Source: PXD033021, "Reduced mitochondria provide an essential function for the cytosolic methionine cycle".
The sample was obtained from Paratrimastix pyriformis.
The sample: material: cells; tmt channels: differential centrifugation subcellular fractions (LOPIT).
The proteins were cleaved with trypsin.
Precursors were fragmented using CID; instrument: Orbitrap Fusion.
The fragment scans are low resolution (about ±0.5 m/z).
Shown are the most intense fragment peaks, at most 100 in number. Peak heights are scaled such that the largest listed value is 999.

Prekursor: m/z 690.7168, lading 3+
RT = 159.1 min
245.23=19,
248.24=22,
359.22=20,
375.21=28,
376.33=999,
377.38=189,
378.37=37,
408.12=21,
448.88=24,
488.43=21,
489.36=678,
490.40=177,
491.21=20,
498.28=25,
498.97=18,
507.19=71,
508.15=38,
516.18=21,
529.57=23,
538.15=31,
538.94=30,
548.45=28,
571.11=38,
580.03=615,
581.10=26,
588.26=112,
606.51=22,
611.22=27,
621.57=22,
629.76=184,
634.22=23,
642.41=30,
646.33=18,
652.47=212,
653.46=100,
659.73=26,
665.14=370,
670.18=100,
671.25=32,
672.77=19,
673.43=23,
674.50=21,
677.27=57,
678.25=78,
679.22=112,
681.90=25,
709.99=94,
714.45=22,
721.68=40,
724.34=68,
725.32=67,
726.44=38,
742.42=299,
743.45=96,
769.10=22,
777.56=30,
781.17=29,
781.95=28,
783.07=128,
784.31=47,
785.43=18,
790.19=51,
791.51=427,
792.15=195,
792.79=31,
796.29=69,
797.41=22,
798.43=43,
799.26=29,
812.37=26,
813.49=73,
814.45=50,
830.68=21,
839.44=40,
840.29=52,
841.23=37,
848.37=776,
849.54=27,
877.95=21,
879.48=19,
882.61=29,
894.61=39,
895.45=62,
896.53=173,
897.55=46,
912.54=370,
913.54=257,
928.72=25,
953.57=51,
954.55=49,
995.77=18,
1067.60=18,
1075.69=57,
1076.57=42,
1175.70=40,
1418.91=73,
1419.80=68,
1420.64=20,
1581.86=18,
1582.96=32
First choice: NTTAQLIAVYVDEYLK[TMT6plex], almost certain
Elemental formula: C92[13C]4H153N20[15N]O29
Error: +1.8 ppm
Share of listed intensity explained: 68%
Bonds covered: 9 of 15
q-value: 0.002
Measured neutral mass: 2069.129 Da
Stretches of unproven order: N1-L6, D12-E13
Fragment assignments: y1 376.33, y1 13C 377.38, y2 489.36, y2 13C 490.40, y7^2 580.03, b11^2 588.26, y8^2 629.76, y3 652.47, y3 13C 653.46, y9^2 665.14, b13^2 709.99, y10^2 721.68, b7 742.42, b7 13C 743.45, b14^2 791.51, b8 813.49, b15^2 848.37, y5 896.53, y5 13C 897.55, b9 912.54, b9 13C 913.54, b10 1075.69, b10 13C 1076.57, b14 1581.86